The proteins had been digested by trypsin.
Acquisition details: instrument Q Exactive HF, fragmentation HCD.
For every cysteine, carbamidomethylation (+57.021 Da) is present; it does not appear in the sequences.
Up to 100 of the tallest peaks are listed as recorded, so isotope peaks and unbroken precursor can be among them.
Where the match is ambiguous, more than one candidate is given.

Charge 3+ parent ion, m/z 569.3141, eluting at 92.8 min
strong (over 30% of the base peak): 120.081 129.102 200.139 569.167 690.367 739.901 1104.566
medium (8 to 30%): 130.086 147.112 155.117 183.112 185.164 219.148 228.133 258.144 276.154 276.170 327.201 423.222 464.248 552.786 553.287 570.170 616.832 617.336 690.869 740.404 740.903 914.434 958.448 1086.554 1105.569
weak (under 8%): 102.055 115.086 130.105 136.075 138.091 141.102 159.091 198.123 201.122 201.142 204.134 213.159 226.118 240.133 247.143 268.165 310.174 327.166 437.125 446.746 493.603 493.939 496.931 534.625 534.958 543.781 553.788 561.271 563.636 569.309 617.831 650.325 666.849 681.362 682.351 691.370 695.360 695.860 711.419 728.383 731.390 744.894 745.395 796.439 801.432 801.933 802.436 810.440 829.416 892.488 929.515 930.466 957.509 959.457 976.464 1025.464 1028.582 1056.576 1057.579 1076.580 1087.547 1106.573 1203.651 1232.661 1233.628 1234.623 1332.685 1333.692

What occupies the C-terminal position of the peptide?
Lysine (K)

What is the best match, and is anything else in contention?
NLVFKPDREALFEK
How sure: 0.99

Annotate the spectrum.
mz,ion
147.11,y1
276.15,y2
423.22,y3
892.49,y7
446.75,y7^2
1104.57,y9
552.79,y9^2
1232.66,y10
616.83,y10^2
690.37,y11^2
739.90,y12^2
493.60,y12^3
796.44,y13^2
228.13,b2
327.20,b3
129.10,y1-H2O
130.09,y1-NH3
258.14,y2-H2O
1086.55,y9-H2O
543.78,y9-H2O^2
681.36,y11-H2O^2
731.39,y12-NH3^2
310.17,b3-NH3
200.14,a2
563.64,prec-NH3^3
569.31,prec^3
185.16,LV-CO internal
213.16,LV internal
219.15,VF-CO internal
247.14,VF internal
276.17,FK internal
682.35,PDREAL internal
102.06,imm E
120.08,imm F
130.11,y1-H2O isotope
201.14,a2 isotope
493.94,y12^3 isotope
553.29,y9^2 isotope
553.79,y9^2 2nd isotope
617.34,y10^2 isotope
690.87,y11^2 isotope
691.37,y11^2 2nd isotope
740.40,y12^2 isotope
740.90,y12^2 2nd isotope
1105.57,y9 isotope
1106.57,y9 2nd isotope